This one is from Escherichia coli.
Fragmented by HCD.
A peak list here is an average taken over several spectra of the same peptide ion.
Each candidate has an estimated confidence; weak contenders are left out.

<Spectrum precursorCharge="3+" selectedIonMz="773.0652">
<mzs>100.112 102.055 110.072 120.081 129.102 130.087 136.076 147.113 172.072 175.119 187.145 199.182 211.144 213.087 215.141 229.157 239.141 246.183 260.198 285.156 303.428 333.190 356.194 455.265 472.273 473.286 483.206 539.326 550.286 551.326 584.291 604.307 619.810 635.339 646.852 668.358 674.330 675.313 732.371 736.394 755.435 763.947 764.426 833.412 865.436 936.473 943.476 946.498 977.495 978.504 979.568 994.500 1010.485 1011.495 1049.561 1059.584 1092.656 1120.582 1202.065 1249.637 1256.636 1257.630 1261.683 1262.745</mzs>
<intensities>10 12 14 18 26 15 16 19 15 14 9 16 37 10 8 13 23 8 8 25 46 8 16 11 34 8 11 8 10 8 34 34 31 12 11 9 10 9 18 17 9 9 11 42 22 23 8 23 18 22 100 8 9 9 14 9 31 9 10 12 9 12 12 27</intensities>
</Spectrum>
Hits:
#1 [Carbamyl]-TLDEVKPEIAELAETYPEVK 55%
#2 TLDEVK[Carbamyl]PEIAELAETYPEVK 35%
Protein match: Acyl-[acyl-carrier-protein]--UDP-N-acetylglucosamine O-acyltransferase (lpxA, P0A722) | Protein's organism: Escherichia coli
Matched peaks (first sequence): imm E at 102.06, y1-H2O at 129.10, y1-NH3 at 130.09, imm Y at 136.08, y1 at 147.11, y2-NH3 at 229.16, y2 at 246.18, b6-H2O(2+) at 356.19, y4 at 472.27, y5 at 635.34, y6 at 736.39, b15-NH3(2+) at 833.41, y7 at 865.44, y8 at 936.47, y9 at 1049.56, y11 at 1249.64